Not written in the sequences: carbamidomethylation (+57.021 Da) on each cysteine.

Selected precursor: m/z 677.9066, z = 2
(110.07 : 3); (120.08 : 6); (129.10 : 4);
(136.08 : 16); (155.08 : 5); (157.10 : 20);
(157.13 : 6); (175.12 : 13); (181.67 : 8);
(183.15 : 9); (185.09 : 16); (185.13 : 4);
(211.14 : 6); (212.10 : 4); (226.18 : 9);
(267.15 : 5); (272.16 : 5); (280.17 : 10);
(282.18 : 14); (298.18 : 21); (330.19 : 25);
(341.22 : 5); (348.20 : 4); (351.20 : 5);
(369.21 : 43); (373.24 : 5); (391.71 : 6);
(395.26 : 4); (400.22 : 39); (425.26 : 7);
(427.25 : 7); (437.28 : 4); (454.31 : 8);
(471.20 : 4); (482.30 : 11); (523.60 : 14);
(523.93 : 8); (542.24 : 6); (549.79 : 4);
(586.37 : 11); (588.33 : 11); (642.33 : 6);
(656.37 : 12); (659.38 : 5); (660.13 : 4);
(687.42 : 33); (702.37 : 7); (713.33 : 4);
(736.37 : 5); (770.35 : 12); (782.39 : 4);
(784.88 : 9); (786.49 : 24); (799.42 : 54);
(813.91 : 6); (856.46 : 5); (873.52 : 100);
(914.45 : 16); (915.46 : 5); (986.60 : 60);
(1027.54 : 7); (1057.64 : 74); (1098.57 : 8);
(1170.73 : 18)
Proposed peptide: SPIALSVTLQAVR - firm
Mods: none
Molecular formula: C60H107N17O18
Error: +0.5 ppm
Intensity explained: 58%
Backbone bonds with an ion: 8 of 12
Protein: 3-hydroxyisobutyryl-CoA hydrolase (echA9, O53419)
Stretches of unproven order: S1-P2, L9-V12
Peak annotations:
(110.07 : 3) ?; (120.08 : 6) ?; (129.10 : 4) ?;
(136.08 : 16) ?; (155.08 : 5) ?; (157.10 : 20) a2;
(157.13 : 6) int(IA-28); (175.12 : 13) y1; (181.67 : 8) ?;
(183.15 : 9) int(PI-28); (185.09 : 16) b2; (185.13 : 4) int(IA);
(211.14 : 6) int(PI); (212.10 : 4) ?; (226.18 : 9) ?;
(267.15 : 5) ?; (272.16 : 5) int(ALS); (280.17 : 10) b3-18;
(282.18 : 14) int(PIA); (298.18 : 21) b3; (330.19 : 25) ?;
(341.22 : 5) a4; (348.20 : 4) ?; (351.20 : 5) b4-18;
(369.21 : 43) b4; (373.24 : 5) ?; (391.71 : 6) ?;
(395.26 : 4) int(PIAL); (400.22 : 39) ?; (425.26 : 7) ?;
(427.25 : 7) ?; (437.28 : 4) ?; (454.31 : 8) a5;
(471.20 : 4) ?; (482.30 : 11) b5; (523.60 : 14) ?;
(523.93 : 8) ?; (542.24 : 6) ?; (549.79 : 4) ?;
(586.37 : 11) y5; (588.33 : 11) ?; (642.33 : 6) ?;
(656.37 : 12) ?; (659.38 : 5) ?; (660.13 : 4) ?;
(687.42 : 33) y6; (702.37 : 7) ?; (713.33 : 4) ?;
(736.37 : 5) ?; (770.35 : 12) ?; (782.39 : 4) ?;
(784.88 : 9) ?; (786.49 : 24) y7; (799.42 : 54) ?;
(813.91 : 6) ?; (856.46 : 5) ?; (873.52 : 100) y8;
(914.45 : 16) ?; (915.46 : 5) ?; (986.60 : 60) y9;
(1027.54 : 7) ?; (1057.64 : 74) y10; (1098.57 : 8) ?;
(1170.73 : 18) y11

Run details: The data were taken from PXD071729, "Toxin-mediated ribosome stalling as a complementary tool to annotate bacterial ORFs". Material from Mycobacterium tuberculosis H37Rv was analysed. Digested with trypsin. What were the spectra measured on? Orbitrap Eclipse.